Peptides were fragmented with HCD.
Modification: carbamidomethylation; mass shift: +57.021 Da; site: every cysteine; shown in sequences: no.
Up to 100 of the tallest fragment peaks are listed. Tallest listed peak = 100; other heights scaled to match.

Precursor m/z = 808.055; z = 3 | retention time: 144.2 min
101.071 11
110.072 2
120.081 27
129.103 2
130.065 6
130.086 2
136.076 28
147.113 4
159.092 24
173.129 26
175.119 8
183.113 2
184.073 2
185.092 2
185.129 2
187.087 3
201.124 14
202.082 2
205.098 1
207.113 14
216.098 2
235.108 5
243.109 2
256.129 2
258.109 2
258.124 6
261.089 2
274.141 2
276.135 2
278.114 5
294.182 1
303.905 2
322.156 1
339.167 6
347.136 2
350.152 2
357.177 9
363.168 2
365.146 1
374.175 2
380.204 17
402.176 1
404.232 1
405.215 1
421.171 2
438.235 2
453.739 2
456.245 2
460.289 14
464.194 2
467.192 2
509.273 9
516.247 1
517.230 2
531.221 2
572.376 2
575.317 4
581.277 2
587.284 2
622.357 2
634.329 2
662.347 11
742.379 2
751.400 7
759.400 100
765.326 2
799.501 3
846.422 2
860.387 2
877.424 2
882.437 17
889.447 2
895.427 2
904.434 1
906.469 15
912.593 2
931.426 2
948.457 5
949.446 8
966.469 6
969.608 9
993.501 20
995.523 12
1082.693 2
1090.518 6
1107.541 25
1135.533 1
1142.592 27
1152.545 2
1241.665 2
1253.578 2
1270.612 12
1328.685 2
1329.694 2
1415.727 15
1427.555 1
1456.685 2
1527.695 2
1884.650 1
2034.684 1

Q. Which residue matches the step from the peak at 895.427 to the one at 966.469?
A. The separation is 71.042, consistent with alanine (A) at residue mass 71.037.

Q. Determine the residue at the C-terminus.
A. R (arginine).

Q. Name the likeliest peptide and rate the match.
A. SFQNTGFLAWYNSFPSDATLR (99%)

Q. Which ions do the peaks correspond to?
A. 175.119: y1 | 460.289: y4 | 575.317: y5 | 662.347: y6 | 759.400: y7 | 380.204: y7^2 | 906.469: y8 | 453.739: y8^2 | 993.501: y9 | 1107.541: y10 | 1270.612: y11 | 1456.685: y12 | 235.108: b2 | 363.168: b3 | 895.427: b8 | 966.469: b9 | 1152.545: b10 | 742.379: y7-NH3 | 889.447: y8-NH3 | 1090.518: y10-NH3 | 1253.578: y11-NH3 | 765.326: b7-NH3 | 877.424: b8-H2O | 948.457: b9-H2O | 949.446: b9-NH3 | 207.113: a2 | 184.073: internal-NS-H2O | 185.092: internal-PS | 185.129: internal-LA | 202.082: internal-NS | 205.098: internal-GF | 216.098: internal-NT | 243.109: internal-QN | 258.124: internal-AW | 276.135: internal-FQ | 278.114: internal-YN | 322.156: internal-WY-CO | 347.136: internal-YNS-H2O | 350.152: internal-WY | 365.146: internal-YNS | 464.194: internal-WYN | 101.071: imm(Q) | 120.081: imm(F) | 136.076: imm(Y) | 159.092: imm(W)

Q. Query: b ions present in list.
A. b2, b3, b8, b9 and b10.

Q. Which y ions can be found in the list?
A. y1, y4, y5, y6, y7, y8, y9, y10, y11 and y12.

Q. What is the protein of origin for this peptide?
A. Scavenger receptor cysteine-rich domain-containing protein DMBT1 (DMBT1, Q9UGM3), residues 1864 to 1884.